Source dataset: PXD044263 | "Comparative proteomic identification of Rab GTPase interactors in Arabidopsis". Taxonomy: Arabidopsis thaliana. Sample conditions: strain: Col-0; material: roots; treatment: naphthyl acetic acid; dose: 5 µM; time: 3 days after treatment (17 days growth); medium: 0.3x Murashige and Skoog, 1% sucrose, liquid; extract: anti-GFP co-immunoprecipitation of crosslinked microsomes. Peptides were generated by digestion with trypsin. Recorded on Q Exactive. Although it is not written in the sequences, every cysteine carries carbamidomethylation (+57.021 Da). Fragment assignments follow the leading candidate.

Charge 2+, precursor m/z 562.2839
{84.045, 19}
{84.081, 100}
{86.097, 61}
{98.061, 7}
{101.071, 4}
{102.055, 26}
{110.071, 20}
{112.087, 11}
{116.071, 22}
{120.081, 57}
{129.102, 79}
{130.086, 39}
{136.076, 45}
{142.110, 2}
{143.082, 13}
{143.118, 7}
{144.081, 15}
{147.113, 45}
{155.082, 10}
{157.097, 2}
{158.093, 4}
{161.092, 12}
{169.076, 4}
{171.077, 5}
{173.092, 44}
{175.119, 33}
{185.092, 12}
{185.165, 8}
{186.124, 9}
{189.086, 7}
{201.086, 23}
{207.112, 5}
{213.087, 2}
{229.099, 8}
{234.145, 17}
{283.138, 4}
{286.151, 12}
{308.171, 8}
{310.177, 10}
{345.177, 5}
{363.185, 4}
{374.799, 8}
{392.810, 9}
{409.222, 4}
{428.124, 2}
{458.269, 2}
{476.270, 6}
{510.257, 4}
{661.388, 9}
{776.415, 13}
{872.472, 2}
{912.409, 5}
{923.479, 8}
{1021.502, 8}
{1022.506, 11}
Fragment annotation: 147.113: y1, 234.145: y2, 363.185: y3, 476.270: y4, 661.388: y6, 776.415: y7, 923.479: y8, 201.086: b2, 129.102: y1-H2O, 130.086: y1-NH3, 345.177: y3-H2O, 173.092: a2, 84.045: immonium E-H2O, 84.081: immonium K-NH3, 86.097: immonium L/I, 102.055: immonium E, 120.081: immonium F
Putative peptide: AEFDGKIESK
Posterior probability: 0.99
Lower-ranked matches: none found
Modifications: none; Precursor mass error: -2.2 ppm; Explained intensity: 61%; Protein's organism: Arabidopsis thaliana